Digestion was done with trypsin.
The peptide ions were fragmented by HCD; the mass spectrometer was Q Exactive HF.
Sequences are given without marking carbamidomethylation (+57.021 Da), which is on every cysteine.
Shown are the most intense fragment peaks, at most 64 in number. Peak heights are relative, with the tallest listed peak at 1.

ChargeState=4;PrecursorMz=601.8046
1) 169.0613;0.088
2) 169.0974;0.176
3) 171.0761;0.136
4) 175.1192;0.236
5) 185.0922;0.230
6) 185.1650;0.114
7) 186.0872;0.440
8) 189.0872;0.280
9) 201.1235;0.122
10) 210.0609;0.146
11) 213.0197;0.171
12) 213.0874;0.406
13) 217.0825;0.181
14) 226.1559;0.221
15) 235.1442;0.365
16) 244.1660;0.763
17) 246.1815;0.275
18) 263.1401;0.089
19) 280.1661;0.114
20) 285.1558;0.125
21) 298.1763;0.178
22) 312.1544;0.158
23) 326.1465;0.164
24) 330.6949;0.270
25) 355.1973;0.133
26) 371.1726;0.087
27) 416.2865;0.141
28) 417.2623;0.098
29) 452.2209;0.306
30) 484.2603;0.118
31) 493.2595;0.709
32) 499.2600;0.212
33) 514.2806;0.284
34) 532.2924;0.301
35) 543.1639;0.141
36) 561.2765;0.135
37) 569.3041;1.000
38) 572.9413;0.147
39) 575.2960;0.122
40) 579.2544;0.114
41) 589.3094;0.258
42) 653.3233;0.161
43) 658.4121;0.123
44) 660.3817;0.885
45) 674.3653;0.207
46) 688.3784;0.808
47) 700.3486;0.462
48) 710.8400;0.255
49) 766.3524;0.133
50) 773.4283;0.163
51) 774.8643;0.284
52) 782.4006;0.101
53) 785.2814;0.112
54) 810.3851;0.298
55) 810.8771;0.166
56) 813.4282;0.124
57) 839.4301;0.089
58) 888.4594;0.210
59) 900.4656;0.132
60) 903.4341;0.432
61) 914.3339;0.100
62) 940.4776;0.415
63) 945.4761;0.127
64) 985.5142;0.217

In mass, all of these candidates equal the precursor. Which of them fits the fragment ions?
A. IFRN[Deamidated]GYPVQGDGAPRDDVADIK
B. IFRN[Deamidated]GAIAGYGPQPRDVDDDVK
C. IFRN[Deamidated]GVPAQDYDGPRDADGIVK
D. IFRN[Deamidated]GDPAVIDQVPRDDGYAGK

Answer: C
Counting the matched b and y ions gives 4 for A, 5 for B, 13 for C and 3 for D.

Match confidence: 98%
Marked peaks: [(660.3817, "a_6"), (688.3784, "b_6"), (700.3486, "y_7-17"), (532.2924, "b_4"), (810.3851, "y_15^2"), (514.2806, "y_10^2"), (774.8643, "y_14^2"), (246.1815, "y_2"), (589.3094, "b_5"), (710.8400, "y_13^2"), (653.3233, "y_12^2"), (572.9413, "y_16^3"), (416.2865, "y_4"), (766.3524, "b_14^2"), (484.2603, "b_9-17^2"), (417.2623, "b_3"), (839.4301, "b_8-17")]